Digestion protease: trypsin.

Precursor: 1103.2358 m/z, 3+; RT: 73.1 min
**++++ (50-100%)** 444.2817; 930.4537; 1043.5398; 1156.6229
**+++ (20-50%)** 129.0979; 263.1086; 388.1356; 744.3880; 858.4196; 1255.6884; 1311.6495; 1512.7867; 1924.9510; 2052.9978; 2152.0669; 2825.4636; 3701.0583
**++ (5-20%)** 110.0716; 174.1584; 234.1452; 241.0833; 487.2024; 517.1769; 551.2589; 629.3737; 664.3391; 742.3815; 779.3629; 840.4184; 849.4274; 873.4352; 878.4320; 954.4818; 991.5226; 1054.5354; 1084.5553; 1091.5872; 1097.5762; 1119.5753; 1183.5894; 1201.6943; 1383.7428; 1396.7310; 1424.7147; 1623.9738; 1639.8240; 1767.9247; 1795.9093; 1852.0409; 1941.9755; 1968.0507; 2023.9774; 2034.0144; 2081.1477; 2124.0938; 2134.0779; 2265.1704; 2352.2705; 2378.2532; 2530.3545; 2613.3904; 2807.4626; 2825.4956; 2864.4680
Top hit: (+42.01)-SEEVKKDPVEQISQGVEQVILGEDGQPLSK
Estimated probability: 99%
Monoisotopic mass: 3306.6831 Da
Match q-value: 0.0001
Marked peaks: y2 (234.1452); y4 (444.2817); y6 (629.3737); y7 (744.3880); y8 (873.4352); y9 (930.4537); y10 (1043.5398); y11 (1156.6229); y12 (1255.6884); y13 (1383.7428); y14 (1512.7867); b3 (388.1356); b4 (487.2024); b7 (858.4196); b9 (1054.5354); b10 (1183.5894); b11 (1311.6495); b12 (1424.7147); b14 (1639.8240); b16 (1795.9093); b17 (1924.9510); b18 (2052.9978); b19 (2152.0669); b20 (2265.1704); b21 (2378.2532); b26 (2864.4680); b2-H2O (241.0833); b7-H2O (840.4184); b17-NH3(2+) (954.4818); b19-H2O (2134.0779); a12 (1396.7310); a16 (1767.9247); a19 (2124.0938); p-NH3(3+) (1097.5762)